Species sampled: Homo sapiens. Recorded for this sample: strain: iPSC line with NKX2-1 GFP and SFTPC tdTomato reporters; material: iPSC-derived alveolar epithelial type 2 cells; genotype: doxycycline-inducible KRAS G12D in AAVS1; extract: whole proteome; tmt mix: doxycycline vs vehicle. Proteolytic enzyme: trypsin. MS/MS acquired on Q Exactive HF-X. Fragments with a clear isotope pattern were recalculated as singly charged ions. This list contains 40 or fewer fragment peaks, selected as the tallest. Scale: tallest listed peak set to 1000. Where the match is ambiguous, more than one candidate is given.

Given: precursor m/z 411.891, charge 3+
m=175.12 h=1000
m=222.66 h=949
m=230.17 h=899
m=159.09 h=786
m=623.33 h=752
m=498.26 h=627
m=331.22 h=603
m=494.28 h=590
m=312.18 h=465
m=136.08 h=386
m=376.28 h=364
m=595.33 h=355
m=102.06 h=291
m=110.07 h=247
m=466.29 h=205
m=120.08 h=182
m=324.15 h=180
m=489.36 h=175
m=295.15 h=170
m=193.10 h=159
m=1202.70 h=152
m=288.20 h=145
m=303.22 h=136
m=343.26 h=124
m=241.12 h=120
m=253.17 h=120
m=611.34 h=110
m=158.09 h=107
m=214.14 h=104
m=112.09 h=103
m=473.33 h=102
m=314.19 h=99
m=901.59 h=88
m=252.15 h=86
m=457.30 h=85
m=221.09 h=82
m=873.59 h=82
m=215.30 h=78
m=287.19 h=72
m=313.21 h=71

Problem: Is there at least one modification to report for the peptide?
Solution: Yes, this peptide has a TMT 6/10/11-plex tag on the N-terminus.

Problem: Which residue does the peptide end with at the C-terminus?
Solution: Arginine, written R.

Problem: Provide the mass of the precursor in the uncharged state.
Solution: It comes to 1232.651 Da, via (m/z − 1.00728) × 3.

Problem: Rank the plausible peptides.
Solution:
#1 (+229.16)-TYEIWHR	confident, 99%

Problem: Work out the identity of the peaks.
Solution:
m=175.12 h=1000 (y1)
m=222.66 h=949 (?)
m=230.17 h=899 (intact tag)
m=159.09 h=786 (Imm-W)
m=623.33 h=752 (b3)
m=498.26 h=627 (y3)
m=331.22 h=603 (b1)
m=494.28 h=590 (b2)
m=312.18 h=465 (y2)
m=136.08 h=386 (Imm-Y)
m=376.28 h=364 (?)
m=595.33 h=355 (a3)
m=102.06 h=291 (Imm-E)
m=110.07 h=247 (Imm-H)
m=466.29 h=205 (a2)
m=120.08 h=182 (?)
m=324.15 h=180 (WH internal)
m=489.36 h=175 (?)
m=295.15 h=170 (y2-17)
m=193.10 h=159 (?)
m=1202.70 h=152 (?)
m=288.20 h=145 (?)
m=303.22 h=136 (a1)
m=343.26 h=124 (?)
m=241.12 h=120 (y3-17(2+))
m=253.17 h=120 (?)
m=611.34 h=110 (y4)
m=158.09 h=107 (y1-17)
m=214.14 h=104 (?)
m=112.09 h=103 (Imm-R-17)
m=473.33 h=102 (?)
m=314.19 h=99 (?)
m=901.59 h=88 (?)
m=252.15 h=86 (?)
m=457.30 h=85 (?)
m=221.09 h=82 (?)
m=873.59 h=82 (?)
m=215.30 h=78 (?)
m=287.19 h=72 (?)
m=313.21 h=71 (?)

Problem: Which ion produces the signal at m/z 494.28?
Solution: The ion observed at m/z 494.28 is b2. It represents the first 2 residues (TY), charge 1+.

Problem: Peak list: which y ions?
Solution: y1, y2, y3 and y4.

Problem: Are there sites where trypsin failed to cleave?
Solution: The peptide contains none.